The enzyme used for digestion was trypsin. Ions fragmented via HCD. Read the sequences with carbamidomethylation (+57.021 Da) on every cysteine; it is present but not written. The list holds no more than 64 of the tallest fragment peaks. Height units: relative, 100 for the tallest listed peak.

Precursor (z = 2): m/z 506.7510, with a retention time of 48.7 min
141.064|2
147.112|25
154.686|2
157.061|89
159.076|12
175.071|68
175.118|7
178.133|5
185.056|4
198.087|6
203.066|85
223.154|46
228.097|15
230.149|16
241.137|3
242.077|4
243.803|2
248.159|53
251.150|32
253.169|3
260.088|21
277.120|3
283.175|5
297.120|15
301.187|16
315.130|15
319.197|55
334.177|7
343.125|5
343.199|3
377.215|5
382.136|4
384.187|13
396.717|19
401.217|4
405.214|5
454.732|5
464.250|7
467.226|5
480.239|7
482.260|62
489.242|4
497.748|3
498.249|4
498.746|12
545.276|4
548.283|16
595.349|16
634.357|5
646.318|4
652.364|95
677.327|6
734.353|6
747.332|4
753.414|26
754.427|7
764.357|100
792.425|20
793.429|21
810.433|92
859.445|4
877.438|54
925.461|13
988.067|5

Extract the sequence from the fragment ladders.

Precursor m/z 506.7510, charge 2+, neutral mass 1011.487 Da.

In the y series, reading runs from the C-terminus and begins at water plus a proton (19.018):
y1 147.112: +128.094 = K
y2 248.159: +101.047 = T
y3 319.197: +71.038 = A
y4 482.260: +163.063 = Y
y5 595.349: +113.089 = L/I
y6 652.364: +57.015 = G
y7 753.414: +101.050 = T
y8 810.433: +57.019 = G
y9 925.461: +115.028 = D
From the last y ion to the whole peptide (MH+): 87.03 = S

Take a proton (1.007) as the start and read the b series from the N-terminus:
b2 203.066: +202.059 = a gap, perhaps A + M, or D + S
b3 260.088: +57.022 = G

Peptide matched to the spectrum: SDGTGLYATK, computed mass 1011.487 Da. The ladders do not distinguish L from I.

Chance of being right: 99%
What each peak is: 141.06 = internal GT-H2O, 147.11 = y1, 159.08 = internal GT, 175.07 = a2, 185.06 = b2-H2O, 203.07 = b2, 230.15 = y2-H2O, 242.08 = b3-H2O, 248.16 = y2, 260.09 = b3, 301.19 = y3-H2O, 319.20 = y3, 334.18 = internal GLY, 343.13 = b4-H2O, 377.22 = y7(2+), 396.72 = y8-H2O(2+), 405.21 = internal GLYA, 464.25 = y4-H2O, 482.26 = y4, 497.75 = p-H2O(2+), 498.25 = p-H2O(2+)+i, 595.35 = y5, 634.36 = y6-H2O, 652.36 = y6, 747.33 = b8-H2O, 753.41 = y7, 792.43 = y8-H2O, 793.43 = y8-H2O+i, 810.43 = y8, 925.46 = y9